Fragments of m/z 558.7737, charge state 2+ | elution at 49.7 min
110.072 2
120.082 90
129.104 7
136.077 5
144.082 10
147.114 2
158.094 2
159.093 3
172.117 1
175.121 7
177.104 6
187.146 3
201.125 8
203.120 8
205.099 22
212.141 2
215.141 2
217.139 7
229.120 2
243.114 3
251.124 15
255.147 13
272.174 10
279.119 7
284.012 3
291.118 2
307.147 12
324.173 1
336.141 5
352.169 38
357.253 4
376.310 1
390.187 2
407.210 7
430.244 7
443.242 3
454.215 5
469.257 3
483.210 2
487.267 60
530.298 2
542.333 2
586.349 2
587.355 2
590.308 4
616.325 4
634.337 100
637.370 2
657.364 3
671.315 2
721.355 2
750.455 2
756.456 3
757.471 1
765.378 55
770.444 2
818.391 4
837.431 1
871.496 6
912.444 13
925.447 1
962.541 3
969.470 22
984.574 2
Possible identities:
- FGFMFGGTPR, probability 0.99
Molecular formula: C53H73N13O12S
Theoretical neutral mass: 1115.5222 Da
Intensity explained: 76%
Protein match: DnaJ homolog subfamily B member 11 (DNAJB11, Q9UBS4)
Protein's organism: Homo sapiens
Fragment ions:
y_6	634.337
imm(F)	120.082
y_5	487.267
y_7	765.378
b_3	352.169
b_2	205.099
y_9	969.470
int FM-CO	251.124
y_8	912.444
y_2-NH3	255.147
y_2	272.174
int FM	279.119
y_1	175.121
y_4	430.244
a_2	177.104
int GFM	336.141
y_6-H2O	616.325
y_5-H2O	469.257
b_4	483.210
y_1-NH3	158.094
a_3	324.173

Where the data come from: The sample comes from Homo sapiens. Fragmentation type: HCD.